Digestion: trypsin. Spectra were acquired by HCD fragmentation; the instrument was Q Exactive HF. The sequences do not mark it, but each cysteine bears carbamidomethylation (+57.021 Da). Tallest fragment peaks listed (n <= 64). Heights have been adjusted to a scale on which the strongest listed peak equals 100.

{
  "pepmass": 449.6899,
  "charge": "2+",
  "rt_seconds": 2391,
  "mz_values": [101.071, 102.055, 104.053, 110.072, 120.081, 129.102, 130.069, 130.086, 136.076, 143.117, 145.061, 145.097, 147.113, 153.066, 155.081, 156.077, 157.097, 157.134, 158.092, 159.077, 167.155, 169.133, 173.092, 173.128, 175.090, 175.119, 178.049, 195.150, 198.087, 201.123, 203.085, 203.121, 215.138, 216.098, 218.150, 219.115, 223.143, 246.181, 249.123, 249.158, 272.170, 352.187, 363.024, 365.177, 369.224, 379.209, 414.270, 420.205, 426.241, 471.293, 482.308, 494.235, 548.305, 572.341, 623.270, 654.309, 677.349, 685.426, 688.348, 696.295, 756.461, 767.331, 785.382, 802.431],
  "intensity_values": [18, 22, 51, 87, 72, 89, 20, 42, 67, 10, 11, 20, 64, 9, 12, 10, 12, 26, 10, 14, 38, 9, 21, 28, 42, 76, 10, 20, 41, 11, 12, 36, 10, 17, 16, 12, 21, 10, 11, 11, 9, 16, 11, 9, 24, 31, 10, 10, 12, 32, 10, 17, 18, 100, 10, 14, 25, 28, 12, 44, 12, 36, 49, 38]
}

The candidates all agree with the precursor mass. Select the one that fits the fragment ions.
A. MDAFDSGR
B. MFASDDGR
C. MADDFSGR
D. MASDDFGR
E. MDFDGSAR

Choose D, MASDDFGR. Matched b and y ions by option: 2 for A, 2 for B, 4 for C, 6 for D and 2 for E.

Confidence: 0.98
Assignments: 104.05: Imm-M | 120.08: Imm-F | 158.09: y(1)-NH3 | 175.09: a(2) | 175.12: y(1) | 203.09: b(2) | 379.21: y(3) | 494.24: y(4) | 696.30: y(6) | 767.33: y(7)